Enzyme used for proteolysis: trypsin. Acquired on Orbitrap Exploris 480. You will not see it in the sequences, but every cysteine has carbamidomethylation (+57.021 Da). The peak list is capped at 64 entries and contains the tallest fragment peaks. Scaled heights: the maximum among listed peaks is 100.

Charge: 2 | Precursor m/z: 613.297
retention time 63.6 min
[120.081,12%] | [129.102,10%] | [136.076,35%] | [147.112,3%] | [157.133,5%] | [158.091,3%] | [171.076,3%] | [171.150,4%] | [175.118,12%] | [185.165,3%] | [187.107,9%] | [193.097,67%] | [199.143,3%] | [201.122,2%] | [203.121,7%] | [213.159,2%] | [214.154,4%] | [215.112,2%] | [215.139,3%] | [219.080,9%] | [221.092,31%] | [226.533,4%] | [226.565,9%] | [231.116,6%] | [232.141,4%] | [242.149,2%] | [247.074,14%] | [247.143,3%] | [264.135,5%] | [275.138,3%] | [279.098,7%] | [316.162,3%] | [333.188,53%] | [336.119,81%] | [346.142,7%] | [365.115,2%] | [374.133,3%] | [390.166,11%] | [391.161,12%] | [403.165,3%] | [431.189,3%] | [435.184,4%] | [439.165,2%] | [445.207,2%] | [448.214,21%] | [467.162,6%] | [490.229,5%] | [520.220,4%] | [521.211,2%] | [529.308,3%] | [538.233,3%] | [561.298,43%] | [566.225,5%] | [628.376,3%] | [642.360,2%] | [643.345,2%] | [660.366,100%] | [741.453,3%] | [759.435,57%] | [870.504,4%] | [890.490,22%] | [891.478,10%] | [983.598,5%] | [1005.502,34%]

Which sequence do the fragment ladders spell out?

The precursor sits at m/z 613.297 with charge 2+, so the neutral mass is 1224.579 Da.

Here is the y series, read from the C-terminus and starting from water plus a proton (19.018):
y1 175.118: +156.100 = R
y2 232.141: +57.023 = G
y3 333.188: +101.047 = T
y4 448.214: +115.026 = D
y5 561.298: +113.084 = L/I
y6 660.366: +99.068 = V
y7 759.435: +99.069 = V
y9 1005.502: +246.067 = tentatively D + M, order unknown
Step from the last y ion to MH+: 220.08 = tentatively G + Y, order unknown

Take a proton (1.007) as the start and read the b series from the N-terminus:
b2 221.092: +220.085 = tentatively G + Y, order unknown
b3 336.119: +115.027 = D
b4 467.162: +131.043 = M
b5 566.225: +99.063 = V

Partial sequence: {220.085}DMVVLDTGR. Read L as L or I.

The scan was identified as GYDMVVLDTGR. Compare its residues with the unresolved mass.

GY accounts for the 220.085 gap (calc. 220.085).
Peptide mass: 1224.581 Da (calculated).

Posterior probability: 99%
Fragment assignments:
175.118  y1
232.141  y2
333.188  y3
448.214  y4
561.298  y5
660.366  y6
759.435  y7
1005.502  y9
221.092  b2
336.119  b3
467.162  b4
566.225  b5
158.091  y1-NH3
215.112  y2-NH3
316.162  y3-NH3
431.189  y4-NH3
642.360  y6-H2O
643.345  y6-NH3
193.097  a2
439.165  a4
538.233  a5
171.150  VV-CO internal
185.165  VL-CO internal
199.143  VV internal
203.121  MV-CO internal
213.159  VL internal
219.080  DM-CO internal
231.116  MV internal
247.074  DM internal
279.098  YD internal
346.142  DMV internal
445.207  DMVV internal
136.076  imm(Y)